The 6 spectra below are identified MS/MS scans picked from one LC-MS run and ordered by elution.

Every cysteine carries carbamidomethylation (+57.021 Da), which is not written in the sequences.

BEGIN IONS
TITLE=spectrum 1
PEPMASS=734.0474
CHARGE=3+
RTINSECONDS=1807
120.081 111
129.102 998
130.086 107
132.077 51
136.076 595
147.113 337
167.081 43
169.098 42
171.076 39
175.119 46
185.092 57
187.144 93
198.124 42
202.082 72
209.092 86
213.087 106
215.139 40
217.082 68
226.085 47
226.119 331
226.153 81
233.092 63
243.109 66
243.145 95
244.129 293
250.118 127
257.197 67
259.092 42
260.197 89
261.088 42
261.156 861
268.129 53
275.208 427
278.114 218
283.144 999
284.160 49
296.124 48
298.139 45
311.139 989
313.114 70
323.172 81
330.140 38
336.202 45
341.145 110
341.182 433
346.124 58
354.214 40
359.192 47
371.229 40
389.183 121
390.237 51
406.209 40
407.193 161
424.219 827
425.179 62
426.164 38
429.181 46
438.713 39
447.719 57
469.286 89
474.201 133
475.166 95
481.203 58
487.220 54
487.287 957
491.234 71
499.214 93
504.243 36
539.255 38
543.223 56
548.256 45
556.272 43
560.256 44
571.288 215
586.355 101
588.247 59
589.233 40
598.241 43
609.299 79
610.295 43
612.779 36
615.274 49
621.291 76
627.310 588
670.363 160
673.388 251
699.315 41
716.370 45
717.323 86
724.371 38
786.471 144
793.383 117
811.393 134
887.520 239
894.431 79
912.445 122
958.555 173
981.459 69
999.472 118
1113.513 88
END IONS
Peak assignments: 147.11 = y1, 275.21 = y2, 390.24 = y3, 487.29 = y4, 586.36 = y5, 673.39 = y6, 786.47 = y7, 887.52 = y8, 958.56 = y9, 226.15 = b2, 354.21 = b3, 556.27 = b5, 627.31 = b6, 811.39 = b8, 912.45 = b9, 999.47 = b10, 1113.51 = b11, 621.29 = b12^2, 129.10 = y1-H2O, 130.09 = y1-NH3, 257.20 = y2-H2O, 336.20 = b3-H2O, 169.10 = b3-NH3^2, 226.12 = b4-H2O^2, 609.30 = b6-H2O, 793.38 = b8-H2O, 894.43 = b9-H2O, 447.72 = b9-H2O^2, 981.46 = b10-H2O, 491.23 = b10-H2O^2, 548.26 = b11-H2O^2, 612.78 = b12-NH3^2, 284.16 = SVP internal, 330.14 = SNQ internal, 341.15 = PQD internal, 341.18 = PDK internal, 499.21 = PQDSA internal, 615.27 = PSTSNQ internal
Peptide: KPQDSAPSTSNQATISVPDKK as its M+1 isotope [very strong, 99%]
Modified residues: none | Cleavages seen: 17 of 20

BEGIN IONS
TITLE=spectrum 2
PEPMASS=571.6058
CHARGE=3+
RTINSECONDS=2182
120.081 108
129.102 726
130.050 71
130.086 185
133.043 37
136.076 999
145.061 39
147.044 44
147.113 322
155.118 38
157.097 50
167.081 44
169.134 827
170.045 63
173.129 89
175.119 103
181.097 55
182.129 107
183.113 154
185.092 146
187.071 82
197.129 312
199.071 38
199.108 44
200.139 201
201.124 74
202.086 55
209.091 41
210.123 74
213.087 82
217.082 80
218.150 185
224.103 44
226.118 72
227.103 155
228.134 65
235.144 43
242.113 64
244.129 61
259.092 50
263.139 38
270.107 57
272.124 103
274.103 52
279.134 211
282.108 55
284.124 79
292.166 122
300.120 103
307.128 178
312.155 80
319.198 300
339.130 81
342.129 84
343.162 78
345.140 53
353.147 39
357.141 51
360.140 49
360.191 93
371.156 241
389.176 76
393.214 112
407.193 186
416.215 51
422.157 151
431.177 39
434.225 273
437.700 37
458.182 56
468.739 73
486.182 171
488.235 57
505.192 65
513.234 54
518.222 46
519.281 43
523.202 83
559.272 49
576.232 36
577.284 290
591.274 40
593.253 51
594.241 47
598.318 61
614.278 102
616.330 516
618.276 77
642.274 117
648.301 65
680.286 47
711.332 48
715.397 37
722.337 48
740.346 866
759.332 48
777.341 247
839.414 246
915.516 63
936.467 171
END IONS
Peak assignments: 147.11 = y1, 218.15 = y2, 319.20 = y3, 434.23 = y4, 577.28 = y5, 740.35 = y6, 839.41 = y7, 936.47 = y8, 468.74 = y8^2, 711.33 = y13^2, 292.17 = b2, 407.19 = b3, 591.27 = b5, 648.30 = b6, 777.34 = b7, 389.18 = b7^2, 437.70 = b8^2, 129.10 = y1-H2O, 130.09 = y1-NH3, 200.14 = y2-H2O, 201.12 = y2-NH3, 416.22 = y4-H2O, 559.27 = y5-H2O, 722.34 = y6-H2O, 759.33 = b7-H2O, 224.10 = PSG-H2O internal, 242.11 = PSG internal, 274.10 = SGE internal, 282.11 = DPS-H2O internal, 284.12 = GEP internal, 300.12 = DPS internal, 342.13 = E[Methyl]DT-H2O internal, 357.14 = DPSG internal, 360.14 = E[Methyl]DT internal, 360.19 = PVY internal, 371.16 = PSGE internal, 422.16 = YE[Methyl]D internal, 431.18 = E[Methyl]DTA internal, 523.20 = YE[Methyl]DT internal, 618.28 = PVYE[Methyl]D internal, 136.08 = immonium Y
Peptide: YKDPSGEPVYE[Methyl]DTAK [strong, 90%]
Modified residues: methylation on E11 | Precursor error: +0.9 ppm | Cleavages seen: 12 of 14

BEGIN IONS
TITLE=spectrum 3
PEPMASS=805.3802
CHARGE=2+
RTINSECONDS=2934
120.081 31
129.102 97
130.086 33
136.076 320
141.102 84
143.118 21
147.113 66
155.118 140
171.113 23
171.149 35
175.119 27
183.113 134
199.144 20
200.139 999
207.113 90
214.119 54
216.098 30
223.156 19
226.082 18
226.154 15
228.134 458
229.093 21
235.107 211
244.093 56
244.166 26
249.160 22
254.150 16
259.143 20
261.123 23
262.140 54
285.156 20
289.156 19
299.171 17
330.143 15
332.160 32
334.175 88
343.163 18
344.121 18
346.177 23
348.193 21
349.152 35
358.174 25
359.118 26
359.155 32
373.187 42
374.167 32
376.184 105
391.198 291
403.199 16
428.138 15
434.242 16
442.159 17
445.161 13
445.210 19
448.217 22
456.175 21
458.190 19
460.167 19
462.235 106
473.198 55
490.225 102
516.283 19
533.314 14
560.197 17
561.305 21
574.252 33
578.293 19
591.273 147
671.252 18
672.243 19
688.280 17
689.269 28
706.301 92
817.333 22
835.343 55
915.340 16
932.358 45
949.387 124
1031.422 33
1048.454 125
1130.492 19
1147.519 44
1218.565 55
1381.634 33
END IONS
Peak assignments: 147.11 = y1, 262.14 = y2, 376.18 = y3, 490.23 = y4, 591.27 = y5, 706.30 = y6, 835.34 = y7, 949.39 = y8, 1048.45 = y9, 1147.52 = y10, 1218.57 = y11, 1381.63 = y12, 228.13 = b2, 391.20 = b3, 462.24 = b4, 561.31 = b5, 129.10 = y1-H2O, 130.09 = y1-NH3, 358.17 = y3-H2O, 359.16 = y3-NH3, 473.20 = y4-NH3, 574.25 = y5-NH3, 689.27 = y6-NH3, 817.33 = y7-H2O, 932.36 = y8-NH3, 1031.42 = y9-NH3, 1130.49 = y10-NH3, 373.19 = b3-H2O, 445.21 = b4-NH3, 200.14 = a2, 434.24 = a4, 143.12 = AV-CO internal, 171.11 = AV internal, 171.15 = VV-CO internal, 199.14 = VV internal, 207.11 = YA-CO internal, 214.12 = VN internal, 216.10 = TN internal, 226.08 = NE-H2O internal, 229.09 = NN internal, 235.11 = YA internal, 244.09 = NE internal, 330.14 = TNN internal, 334.18 = YAV internal, 343.16 = VNE internal, 344.12 = NND internal, 348.19 = IYA internal, 359.12 = NED internal, 458.19 = VNED internal, 460.17 = NEDT internal, 136.08 = immonium Y
Peptide: NIYAVVNEDTNNDK as its M+1 isotope [very strong, 99%]
Modified residues: none | Cleavages seen: 12 of 13

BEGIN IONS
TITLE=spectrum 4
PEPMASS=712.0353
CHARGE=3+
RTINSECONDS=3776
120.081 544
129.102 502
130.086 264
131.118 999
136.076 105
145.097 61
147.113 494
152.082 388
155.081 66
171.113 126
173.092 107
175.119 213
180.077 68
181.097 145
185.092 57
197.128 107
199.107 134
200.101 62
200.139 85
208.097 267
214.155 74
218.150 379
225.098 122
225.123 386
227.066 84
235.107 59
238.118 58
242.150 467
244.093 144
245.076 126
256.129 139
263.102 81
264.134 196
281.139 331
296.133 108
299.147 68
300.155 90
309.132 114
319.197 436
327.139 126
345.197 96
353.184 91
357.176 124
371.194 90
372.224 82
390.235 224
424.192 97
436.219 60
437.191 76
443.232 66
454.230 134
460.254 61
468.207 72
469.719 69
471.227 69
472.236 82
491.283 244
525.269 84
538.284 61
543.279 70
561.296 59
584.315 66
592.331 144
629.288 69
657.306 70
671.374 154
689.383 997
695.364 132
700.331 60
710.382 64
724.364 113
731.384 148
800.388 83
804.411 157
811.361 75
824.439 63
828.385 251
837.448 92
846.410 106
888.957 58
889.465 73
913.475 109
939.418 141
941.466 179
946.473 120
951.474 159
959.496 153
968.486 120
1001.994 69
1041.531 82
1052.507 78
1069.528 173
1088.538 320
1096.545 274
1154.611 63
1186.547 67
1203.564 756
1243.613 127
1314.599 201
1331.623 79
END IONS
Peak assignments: 147.11 = y1, 218.15 = y2, 319.20 = y3, 390.24 = y4, 491.28 = y5, 592.33 = y6, 689.38 = y7, 345.20 = y7^2, 804.41 = y8, 951.47 = y9, 710.38 = y13^2, 824.44 = y15^2, 888.96 = y16^2, 946.47 = y17^2, 242.15 = b2, 357.18 = b3, 941.47 = b8, 1069.53 = b9, 129.10 = y1-H2O, 130.09 = y1-NH3, 200.14 = y2-H2O, 372.22 = y4-H2O, 671.37 = y7-H2O, 1001.99 = y18-NH3^2, 225.12 = b2-NH3, 468.21 = b4-H2O, 1052.51 = b9-NH3, 214.16 = a2, 913.48 = a8, 1041.53 = a9, 300.16 = PTT internal, 371.19 = PTTA internal, 460.25 = AQIF internal, 543.28 = PTTATA internal, 120.08 = immonium F, 889.47 = y16^2 iso1
Peptide: LQDELDRAQIFDPTTATAK as its M+1 isotope [very strong, 99%]
Modified residues: none | Cleavages seen: 15 of 18

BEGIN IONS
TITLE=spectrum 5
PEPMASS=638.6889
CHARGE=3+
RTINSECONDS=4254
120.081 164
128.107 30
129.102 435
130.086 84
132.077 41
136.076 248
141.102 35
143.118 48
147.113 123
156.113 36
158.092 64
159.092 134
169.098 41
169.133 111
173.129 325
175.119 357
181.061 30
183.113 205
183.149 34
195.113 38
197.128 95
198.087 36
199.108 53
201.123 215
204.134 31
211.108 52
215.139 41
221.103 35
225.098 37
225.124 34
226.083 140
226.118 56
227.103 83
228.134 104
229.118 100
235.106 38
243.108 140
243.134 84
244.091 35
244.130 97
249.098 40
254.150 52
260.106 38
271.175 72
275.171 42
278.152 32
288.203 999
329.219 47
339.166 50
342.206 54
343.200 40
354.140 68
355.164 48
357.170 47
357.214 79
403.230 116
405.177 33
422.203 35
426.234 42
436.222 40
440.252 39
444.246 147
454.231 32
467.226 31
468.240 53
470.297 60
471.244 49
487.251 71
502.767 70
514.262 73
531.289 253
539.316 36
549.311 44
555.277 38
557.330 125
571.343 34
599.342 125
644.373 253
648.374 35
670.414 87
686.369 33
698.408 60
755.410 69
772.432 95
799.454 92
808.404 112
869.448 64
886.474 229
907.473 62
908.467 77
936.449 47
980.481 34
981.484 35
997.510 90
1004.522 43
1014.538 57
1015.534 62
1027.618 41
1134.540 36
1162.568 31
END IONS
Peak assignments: 175.12 = y1, 288.20 = y2, 403.23 = y3, 531.29 = y4, 644.37 = y5, 772.43 = y6, 886.47 = y7, 1014.54 = y8, 201.12 = b2, 329.22 = b3, 444.25 = b4, 557.33 = b5, 670.41 = b6, 799.45 = b7, 755.41 = b13^2, 158.09 = y1-NH3, 271.18 = y2-NH3, 514.26 = y4-NH3, 869.45 = y7-NH3, 997.51 = y8-NH3, 183.11 = b2-H2O, 426.23 = b4-H2O, 539.32 = b5-H2O, 173.13 = a2, 215.14 = LE-CO internal, 225.12 = LE-H2O internal, 228.13 = VQ internal, 229.12 = DI internal, 243.11 = QN internal, 243.13 = LE internal, 244.09 = QD internal, 244.13 = KD internal, 343.20 = VKD internal, 357.21 = KDI internal, 470.30 = KDIL internal, 471.24 = DILE internal, 1015.53 = y8 iso1
Peptide: TVKDILEVQNQIQDLR as its M+2 isotope [very strong, 99%]
Modified residues: none | Cleavages seen: 14 of 15

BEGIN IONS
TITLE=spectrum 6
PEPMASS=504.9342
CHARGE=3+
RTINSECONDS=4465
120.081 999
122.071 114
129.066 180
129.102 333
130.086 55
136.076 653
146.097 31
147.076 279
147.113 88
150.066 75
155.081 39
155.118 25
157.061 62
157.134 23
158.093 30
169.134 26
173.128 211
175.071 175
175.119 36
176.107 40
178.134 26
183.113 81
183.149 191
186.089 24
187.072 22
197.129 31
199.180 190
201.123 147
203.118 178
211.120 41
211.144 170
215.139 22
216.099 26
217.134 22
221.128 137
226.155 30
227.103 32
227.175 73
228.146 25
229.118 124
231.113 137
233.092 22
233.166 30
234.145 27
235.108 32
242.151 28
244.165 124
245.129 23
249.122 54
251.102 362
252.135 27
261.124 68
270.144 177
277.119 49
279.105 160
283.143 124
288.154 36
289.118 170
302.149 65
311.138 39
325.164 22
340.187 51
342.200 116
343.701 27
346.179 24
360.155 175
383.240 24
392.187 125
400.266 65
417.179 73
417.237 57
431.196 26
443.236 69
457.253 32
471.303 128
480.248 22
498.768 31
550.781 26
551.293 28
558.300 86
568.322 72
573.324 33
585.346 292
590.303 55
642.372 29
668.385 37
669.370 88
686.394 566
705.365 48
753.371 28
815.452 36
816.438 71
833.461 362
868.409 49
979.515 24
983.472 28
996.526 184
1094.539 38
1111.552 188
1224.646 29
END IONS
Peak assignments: 147.11 = y1, 244.17 = y2, 400.27 = y3, 471.30 = y4, 585.35 = y5, 686.39 = y6, 343.70 = y6^2, 833.46 = y7, 417.24 = y7^2, 996.53 = y8, 498.77 = y8^2, 1111.55 = y9, 1224.65 = y10, 669.37 = y11^2, 175.07 = b2, 288.15 = b3, 129.10 = y1-H2O, 130.09 = y1-NH3, 226.16 = y2-H2O, 383.24 = y3-NH3, 568.32 = y5-NH3, 668.39 = y6-H2O, 815.45 = y7-H2O, 816.44 = y7-NH3, 157.06 = b2-H2O, 270.14 = b3-H2O, 147.08 = a2, 173.13 = SL-CO internal, 183.11 = SL-H2O internal, 199.18 = LL-CO internal, 201.12 = SL internal, 216.10 = TN internal, 221.13 = FT-CO internal, 227.18 = LL internal, 228.15 = AR internal, 229.12 = LD internal, 231.11 = FT-H2O internal, 249.12 = FT internal, 283.14 = YF-CO internal, 311.14 = YF internal, 342.20 = LLD internal, 443.24 = TNAR internal, 120.08 = immonium F, 136.08 = immonium Y
Peptide: SSLLDYFTNARPK as its M+1 isotope [very strong, 99%]
Modified residues: none | Cleavages seen: 11 of 12

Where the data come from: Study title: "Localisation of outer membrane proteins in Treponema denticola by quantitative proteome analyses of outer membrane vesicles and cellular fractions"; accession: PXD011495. The sample under study is from Treponema denticola ATCC 35405. Sample details: strain: ATCC 35405. The sample was digested using trypsin. Source instrument: Q Exactive.